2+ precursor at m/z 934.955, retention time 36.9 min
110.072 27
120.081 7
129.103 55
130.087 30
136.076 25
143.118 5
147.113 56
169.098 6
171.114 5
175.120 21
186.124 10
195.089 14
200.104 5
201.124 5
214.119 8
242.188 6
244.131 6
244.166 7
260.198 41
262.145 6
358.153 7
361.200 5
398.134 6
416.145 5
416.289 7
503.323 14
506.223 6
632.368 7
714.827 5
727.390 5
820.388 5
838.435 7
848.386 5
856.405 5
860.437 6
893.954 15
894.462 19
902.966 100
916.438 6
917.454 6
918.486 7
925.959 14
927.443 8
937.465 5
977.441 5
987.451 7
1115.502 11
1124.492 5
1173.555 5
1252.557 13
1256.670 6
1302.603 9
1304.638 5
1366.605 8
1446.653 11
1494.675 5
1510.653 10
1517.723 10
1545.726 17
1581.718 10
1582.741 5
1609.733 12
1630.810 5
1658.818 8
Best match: EGNDLYREM[Oxidation]IESGVIK - very high
Modifications: oxidation on M9 | Molecular formula: C79H129N21O29S | Calculated mass: 1867.8986 Da | Backbone bonds with an ion: 10 of 15 | Precursor neutral mass: 1867.895 Da | Order not fixed by the main ion series: E1-D4, L5-R7
Assigned peaks: {"y1-H2O": 129.103, "y1-NH3": 130.087, "imm. Y": 136.076, "y1": 147.113, "y2-H2O": 242.188, "int SGV": 244.131, "y2": 260.198, "b4-H2O": 398.134, "b4": 416.145, "y4": 416.289, "y5": 503.323, "y6": 632.368, "y12²⁺": 727.390, "b7": 848.386, "precursor-CH4SO²⁺": 902.966, "precursor-H2O²⁺": 925.959, "b8": 977.441, "b9": 1124.492, "b10-CH4SO": 1173.555, "b11-CH4SO": 1302.603, "b11": 1366.605, "b13-CH4SO": 1446.653, "b13": 1510.653, "b14-CH4SO": 1545.726, "b14": 1609.733, "b15-CH4SO": 1658.818}

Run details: Proteolytic enzyme: trypsin. Acquired with HCD fragmentation.